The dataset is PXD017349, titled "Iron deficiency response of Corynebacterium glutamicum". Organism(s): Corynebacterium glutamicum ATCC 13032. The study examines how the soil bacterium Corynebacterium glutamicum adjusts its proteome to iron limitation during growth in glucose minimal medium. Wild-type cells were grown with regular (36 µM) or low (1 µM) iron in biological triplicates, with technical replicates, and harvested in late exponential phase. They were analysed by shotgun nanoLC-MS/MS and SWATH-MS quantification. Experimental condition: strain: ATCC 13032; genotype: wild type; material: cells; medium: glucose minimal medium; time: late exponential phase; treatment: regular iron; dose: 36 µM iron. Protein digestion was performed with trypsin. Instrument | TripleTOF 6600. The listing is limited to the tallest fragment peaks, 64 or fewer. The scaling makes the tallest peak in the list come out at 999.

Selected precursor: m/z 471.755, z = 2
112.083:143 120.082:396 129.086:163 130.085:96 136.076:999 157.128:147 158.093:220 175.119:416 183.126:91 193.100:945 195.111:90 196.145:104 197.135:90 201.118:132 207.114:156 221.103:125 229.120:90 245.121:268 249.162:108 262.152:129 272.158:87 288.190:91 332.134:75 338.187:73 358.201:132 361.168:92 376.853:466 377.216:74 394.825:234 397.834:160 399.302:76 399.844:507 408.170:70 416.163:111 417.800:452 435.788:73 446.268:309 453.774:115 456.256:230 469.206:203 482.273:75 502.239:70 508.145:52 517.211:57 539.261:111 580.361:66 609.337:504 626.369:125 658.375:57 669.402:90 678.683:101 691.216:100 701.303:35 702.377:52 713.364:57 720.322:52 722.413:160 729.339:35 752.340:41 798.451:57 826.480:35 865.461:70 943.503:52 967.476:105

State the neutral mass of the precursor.
Take the m/z, subtract 1.00728, multiply what remains by 2, and you get 941.495 Da.

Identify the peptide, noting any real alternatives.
{"GYIYAISR": "secure, 99%"}

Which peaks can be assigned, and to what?
* 136.076 = Imm-Y
* 193.100 = a2
* 609.337 = y5
* 175.119 = y1
* 446.268 = y4
* 245.121 = y2-NH3
* 158.093 = y1-NH3
* 722.413 = y6
* 262.152 = y2

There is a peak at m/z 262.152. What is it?
The peak at m/z 262.152 is the ion y2, which here means the last 2 residues (SR), charge 1+.

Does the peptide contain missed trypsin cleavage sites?
No, none.